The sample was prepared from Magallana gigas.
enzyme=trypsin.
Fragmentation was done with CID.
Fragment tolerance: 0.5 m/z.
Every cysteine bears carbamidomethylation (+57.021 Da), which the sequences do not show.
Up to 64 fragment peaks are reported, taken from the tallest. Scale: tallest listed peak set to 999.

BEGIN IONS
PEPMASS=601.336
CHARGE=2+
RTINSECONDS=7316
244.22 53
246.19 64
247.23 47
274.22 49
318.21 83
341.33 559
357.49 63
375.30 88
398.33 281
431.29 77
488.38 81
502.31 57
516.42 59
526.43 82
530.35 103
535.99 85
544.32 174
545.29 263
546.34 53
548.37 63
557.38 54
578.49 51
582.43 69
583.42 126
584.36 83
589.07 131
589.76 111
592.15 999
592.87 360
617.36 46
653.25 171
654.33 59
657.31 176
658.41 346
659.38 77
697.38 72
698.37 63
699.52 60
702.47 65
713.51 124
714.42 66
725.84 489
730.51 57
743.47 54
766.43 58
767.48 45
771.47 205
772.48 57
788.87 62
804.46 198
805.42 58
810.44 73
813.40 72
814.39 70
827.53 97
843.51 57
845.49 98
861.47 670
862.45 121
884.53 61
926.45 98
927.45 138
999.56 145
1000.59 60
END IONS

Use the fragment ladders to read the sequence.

With a charge of 2+, the precursor at m/z 601.336 amounts to 1200.657 Da as a neutral molecule.

Here is the y series, read from the C-terminus and starting from water plus a proton (19.018):
y2 244.22: +225.20 = a mass that would fit K/Q + P
y3 341.33: +97.11 = P
y4 398.33: +57.00 = G
y5 545.29: +146.96 = F
y6 658.41: +113.12 = L/I
y7 771.47: +113.06 = L/I
y8 884.53: +113.06 = L/I
y9 999.56: +115.03 = D
MH+ exceeds the last y ion by 202.10, corresponding to a mass that would fit A + M, or D + S, or T + T

Reading the b ions from the N-terminus, with a proton (1.007) as the start:
b? 318.21: +317.20 = a mass that would fit M + W
b? 431.29: +113.08 = L/I
b? 544.32: +113.03 = L/I
b? 657.31: +112.99 = L/I
b? 804.46: +147.15 = F
b? 861.47: +57.01 = G
Between the last b ion and the whole peptide (MH+ - H2O): 322.18 = a gap, not read here

Result: {202.10}DLLLFGP{225.20}, incomplete where a mass is shown. Read L as L or I.

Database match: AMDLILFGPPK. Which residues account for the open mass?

Gap 202.10 -> AM (202.078)
Gap 225.20 -> PK (225.148)
Whole peptide: calculated 1200.658 Da, measured 1200.657.

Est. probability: 99%
Fragment annotation: y_2 +PK = 244.22; y_3 +P = 341.33; y_4 +G = 398.33; y_5 +F = 545.29; y_6 +L = 658.41; y_7 +I = 771.47; y_8 +L = 884.53; y_9 +D = 999.56; b_3 +AMD = 318.21; b_4 +L = 431.29; b_5 +I = 544.32; b_6 +L = 657.31; b_7 +F = 804.46; b_8 +G = 861.47; b_8-18 = 843.51; prec-18^2+ = 592.15; y_5 M+1 = 546.34; y_6 M+1 = 659.38; y_7 M+1 = 772.48; b_7 M+1 = 805.42; b_8 M+1 = 862.45; y_9 M+1 = 1000.59